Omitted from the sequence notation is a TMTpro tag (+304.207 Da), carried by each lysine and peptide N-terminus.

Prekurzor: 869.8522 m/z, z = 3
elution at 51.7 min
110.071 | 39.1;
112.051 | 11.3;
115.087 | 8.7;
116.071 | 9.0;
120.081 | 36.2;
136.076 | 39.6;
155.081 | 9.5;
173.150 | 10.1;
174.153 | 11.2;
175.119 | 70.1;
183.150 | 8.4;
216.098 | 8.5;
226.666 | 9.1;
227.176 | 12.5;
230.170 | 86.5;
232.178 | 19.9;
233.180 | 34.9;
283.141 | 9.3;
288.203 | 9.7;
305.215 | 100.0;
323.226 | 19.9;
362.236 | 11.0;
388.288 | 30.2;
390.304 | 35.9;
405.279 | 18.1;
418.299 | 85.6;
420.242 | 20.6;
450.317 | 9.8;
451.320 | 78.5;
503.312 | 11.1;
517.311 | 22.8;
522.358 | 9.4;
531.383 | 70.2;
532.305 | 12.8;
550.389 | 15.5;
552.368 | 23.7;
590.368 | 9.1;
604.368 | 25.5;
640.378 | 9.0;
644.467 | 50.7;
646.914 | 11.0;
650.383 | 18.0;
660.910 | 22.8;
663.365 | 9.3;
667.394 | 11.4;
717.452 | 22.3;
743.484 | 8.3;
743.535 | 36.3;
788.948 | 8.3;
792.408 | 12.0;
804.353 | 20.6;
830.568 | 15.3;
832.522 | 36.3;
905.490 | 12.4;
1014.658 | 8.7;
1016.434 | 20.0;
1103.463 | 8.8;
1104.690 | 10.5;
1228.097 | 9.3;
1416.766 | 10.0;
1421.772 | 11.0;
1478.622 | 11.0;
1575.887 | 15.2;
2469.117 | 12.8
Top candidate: LLIVSTTPYSEKDTK
How sure: firm, 99%
Chemical formula: C100[13C]21H202N20[15N]6O35 | Matched intensity: 39% | Taxon: Homo sapiens | Measured neutral mass: 2606.535 Da
Matched peaks: [(136.076, "imm. Y"), (305.215, "whole tag"), (390.304, "a1"), (418.299, "b1"), (451.320, "y1"), (531.383, "b2"), (552.368, "y2"), (644.467, "b3"), (667.394, "y3"), (743.535, "b4"), (830.568, "b5"), (1014.658, "b7-H2O"), (1575.887, "y8")]

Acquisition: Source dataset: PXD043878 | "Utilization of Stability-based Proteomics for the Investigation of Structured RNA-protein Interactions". Source organism: Homo sapiens. LNCaP nuclear lysates treated with RNA ligands; SPROX, TPP or triple helix pulldown; iFASP digestion, TMT 16-plex labelling, offline C18 cleanup; LC-MS/MS on Orbitrap Exploris 480. Experimental condition: strain: LNCaP; material: nuclear lysate. Protease used: trypsin. Fragment spectra were generated by HCD and measured on Orbitrap Exploris 480.